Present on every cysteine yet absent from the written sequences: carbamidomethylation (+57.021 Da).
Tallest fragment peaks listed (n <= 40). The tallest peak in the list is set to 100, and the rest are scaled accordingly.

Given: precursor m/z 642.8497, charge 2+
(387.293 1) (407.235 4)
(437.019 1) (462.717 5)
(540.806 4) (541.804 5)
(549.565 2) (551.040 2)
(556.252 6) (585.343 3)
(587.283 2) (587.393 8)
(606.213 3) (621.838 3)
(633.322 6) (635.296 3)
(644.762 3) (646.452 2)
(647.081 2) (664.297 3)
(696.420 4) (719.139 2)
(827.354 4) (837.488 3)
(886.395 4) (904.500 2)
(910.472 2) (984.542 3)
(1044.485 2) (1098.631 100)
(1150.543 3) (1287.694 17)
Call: ADPEREVIISR
ID confidence: very likely
Modifications: none | Formula: C54H93N17O19 | Calculated monoisotopic mass: 1283.6834 Da | Error: +1.2 ppm | Explained intensity: 54% | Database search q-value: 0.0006 | Precursor neutral mass: 1283.685 Da
Peaks accounted for:
(387.293 1)(?) (407.235 4)(?)
(437.019 1)(?) (462.717 5)(?)
(540.806 4)(y9-18^2) (541.804 5)(?)
(549.565 2)(?) (551.040 2)(?)
(556.252 6)(?) (585.343 3)(?)
(587.283 2)(?) (587.393 8)(y5)
(606.213 3)(?) (621.838 3)(?)
(633.322 6)(?) (635.296 3)(?)
(644.762 3)(?) (646.452 2)(?)
(647.081 2)(?) (664.297 3)(?)
(696.420 4)(?) (719.139 2)(?)
(827.354 4)(?) (837.488 3)(?)
(886.395 4)(?) (904.500 2)(?)
(910.472 2)(b8) (984.542 3)(y8-17)
(1044.485 2)(?) (1098.631 100)(y9)
(1150.543 3)(?) (1287.694 17)(?)

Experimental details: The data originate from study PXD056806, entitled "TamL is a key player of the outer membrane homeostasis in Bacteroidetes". The biological material was derived from Flavobacterium johnsoniae. Sample details: medium: CYE medium. Proteolysis was carried out with trypsin. Which instrument? timsTOF Pro.